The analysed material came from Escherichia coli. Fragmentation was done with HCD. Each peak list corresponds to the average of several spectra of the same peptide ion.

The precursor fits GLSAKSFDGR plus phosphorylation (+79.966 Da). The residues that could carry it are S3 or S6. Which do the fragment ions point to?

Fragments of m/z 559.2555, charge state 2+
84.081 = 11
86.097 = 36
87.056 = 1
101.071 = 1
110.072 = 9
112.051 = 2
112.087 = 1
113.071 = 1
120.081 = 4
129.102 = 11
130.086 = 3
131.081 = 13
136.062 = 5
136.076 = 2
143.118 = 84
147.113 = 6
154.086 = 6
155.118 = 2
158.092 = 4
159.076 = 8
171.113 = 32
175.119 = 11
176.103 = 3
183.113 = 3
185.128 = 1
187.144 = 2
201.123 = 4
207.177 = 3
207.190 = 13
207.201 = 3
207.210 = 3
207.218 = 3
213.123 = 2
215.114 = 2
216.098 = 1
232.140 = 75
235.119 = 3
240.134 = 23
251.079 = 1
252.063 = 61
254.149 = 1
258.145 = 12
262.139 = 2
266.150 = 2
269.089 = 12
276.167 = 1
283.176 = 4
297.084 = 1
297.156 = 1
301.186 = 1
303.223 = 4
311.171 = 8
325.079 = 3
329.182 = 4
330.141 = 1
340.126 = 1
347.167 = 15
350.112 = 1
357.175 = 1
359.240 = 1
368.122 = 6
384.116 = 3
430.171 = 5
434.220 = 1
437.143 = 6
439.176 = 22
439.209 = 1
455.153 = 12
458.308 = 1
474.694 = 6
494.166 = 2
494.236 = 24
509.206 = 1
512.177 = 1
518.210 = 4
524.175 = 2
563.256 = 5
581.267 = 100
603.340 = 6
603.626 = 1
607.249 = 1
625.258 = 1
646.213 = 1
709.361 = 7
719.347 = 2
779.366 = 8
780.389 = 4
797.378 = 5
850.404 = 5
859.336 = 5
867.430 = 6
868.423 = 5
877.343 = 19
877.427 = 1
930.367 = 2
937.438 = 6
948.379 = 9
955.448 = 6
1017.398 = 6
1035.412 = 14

The modification is placed on S3, which gives GLS(+79.97)AKSFDGR. The modification must be on S3, not on S6, to fit y5 at 581.267 and y6 at 709.361.

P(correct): 0.99
Labelled peaks:
ion	m/z
imm K-NH3	84.081
imm L/I	86.097
imm R-NH3	112.087
imm F	120.081
a2	143.118
y1-NH3	158.092
b2	171.113
y1	175.119
y2-NH3	215.114
y2	232.140
b3-H3PO4	240.134
b4-H3PO4	311.171
y3-NH3	330.141
y3	347.167
y4	494.236
y5-H2O	563.256
y5	581.267
b6-NH3	607.249
y6	709.361
y8-NH3	930.367